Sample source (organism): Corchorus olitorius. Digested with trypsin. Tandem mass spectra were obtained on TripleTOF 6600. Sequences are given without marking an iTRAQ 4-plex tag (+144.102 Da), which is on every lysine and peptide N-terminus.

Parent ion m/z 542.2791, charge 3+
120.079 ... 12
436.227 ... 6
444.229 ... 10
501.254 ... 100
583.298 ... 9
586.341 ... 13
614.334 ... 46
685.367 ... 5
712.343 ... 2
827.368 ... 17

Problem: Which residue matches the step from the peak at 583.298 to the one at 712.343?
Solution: Observed difference: 129.045. Matching residue: glutamate (E). Residue mass: 129.043.

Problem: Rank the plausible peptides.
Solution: GAGGGGLALDEFGFGR
Probability: 99%

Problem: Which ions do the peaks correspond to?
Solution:
m/z 120.08: Imm-F
m/z 436.23: y4
m/z 444.23: b5
m/z 501.25: b6
m/z 583.30: y5
m/z 586.34: a7
m/z 614.33: b7
m/z 685.37: b8
m/z 712.34: y6
m/z 827.37: y7

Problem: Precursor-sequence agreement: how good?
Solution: m/z calculated: 542.2782. Resulting error: +1.7 ppm.

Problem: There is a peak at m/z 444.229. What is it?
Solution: That peak, m/z 444.229, is b5: the first 5 residues (GAGGG), charge 1+.

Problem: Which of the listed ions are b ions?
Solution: b5, b6, b7 and b8.